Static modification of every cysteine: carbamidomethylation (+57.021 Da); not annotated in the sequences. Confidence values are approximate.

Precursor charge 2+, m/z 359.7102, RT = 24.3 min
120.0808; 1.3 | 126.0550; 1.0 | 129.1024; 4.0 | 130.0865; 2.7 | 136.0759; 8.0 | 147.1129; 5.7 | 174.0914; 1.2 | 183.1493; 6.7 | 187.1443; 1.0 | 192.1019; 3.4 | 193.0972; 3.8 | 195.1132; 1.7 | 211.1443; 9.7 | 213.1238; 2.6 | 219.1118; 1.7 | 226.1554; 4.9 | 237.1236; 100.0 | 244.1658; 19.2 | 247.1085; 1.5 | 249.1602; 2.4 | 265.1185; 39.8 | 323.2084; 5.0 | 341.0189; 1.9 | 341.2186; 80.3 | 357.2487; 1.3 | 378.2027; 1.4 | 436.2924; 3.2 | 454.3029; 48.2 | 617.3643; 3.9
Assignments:
m/z 147.1129: y1 +K
m/z 244.1658: y2 +P
m/z 341.2186: y3 +P
m/z 454.3029: y4 +I
m/z 617.3643: y5 +Y
m/z 265.1185: b2 +TY
m/z 378.2027: b3 +I
m/z 129.1024: y1-18
m/z 130.0865: y1-17
m/z 226.1554: y2-18
m/z 323.2084: y3-18
m/z 436.2924: y4-18
m/z 247.1085: b2-18
m/z 237.1236: a2
m/z 183.1493: int. IP-28
m/z 195.1132: int. PP
m/z 211.1443: int. IP
m/z 136.0759: immonium Y
Plausible peptides:
  TYIPPK (0.99)
Calculated mass: 717.4061 Da | Precursor mass error: -0.4 ppm | Precursor neutral mass: 717.406 Da

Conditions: Species of origin: Homo sapiens. The peptides result from digestion with trypsin. Fragmentation technique: HCD.